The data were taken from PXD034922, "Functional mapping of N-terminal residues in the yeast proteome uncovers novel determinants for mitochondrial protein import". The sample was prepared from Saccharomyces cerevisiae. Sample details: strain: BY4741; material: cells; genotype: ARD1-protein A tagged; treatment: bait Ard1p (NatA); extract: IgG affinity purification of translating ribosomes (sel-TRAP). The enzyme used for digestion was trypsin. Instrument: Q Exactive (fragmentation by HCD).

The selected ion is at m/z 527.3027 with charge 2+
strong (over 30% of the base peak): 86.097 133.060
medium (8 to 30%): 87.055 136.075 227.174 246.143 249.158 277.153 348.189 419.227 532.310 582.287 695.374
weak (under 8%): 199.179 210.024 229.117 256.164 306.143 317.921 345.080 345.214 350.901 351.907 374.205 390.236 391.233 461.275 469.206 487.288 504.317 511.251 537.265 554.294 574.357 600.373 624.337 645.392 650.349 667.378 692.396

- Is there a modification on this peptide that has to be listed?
  No, none.

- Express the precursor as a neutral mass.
  It is 1052.591 Da, since (m/z − 1.00728) × 2 gives that value.

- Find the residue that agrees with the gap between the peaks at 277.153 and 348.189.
  Gap of 71.036 observed, consistent with residue mass 71.037 for alanine (A).

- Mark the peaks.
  {"133.060": "y(1)", "86.097": "immonium L/I", "246.143": "y(2)", "136.075": "immonium Y", "419.227": "b(4)", "87.055": "immonium N", "249.158": "a(2)", "348.189": "b(3)", "277.153": "b(2)", "695.374": "b(6)", "227.174": "int(LL)", "582.287": "b(5)", "229.117": "y(2)-NH3", "306.143": "int(AAY)", "461.275": "int(AYLL)", "199.179": "int(LL-CO)", "390.236": "int(YLL)", "391.233": "a(4)", "667.378": "a(6)", "554.294": "a(5)", "256.164": "int(LAA)"}

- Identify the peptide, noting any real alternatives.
  1. YLAAYLLLN, 99%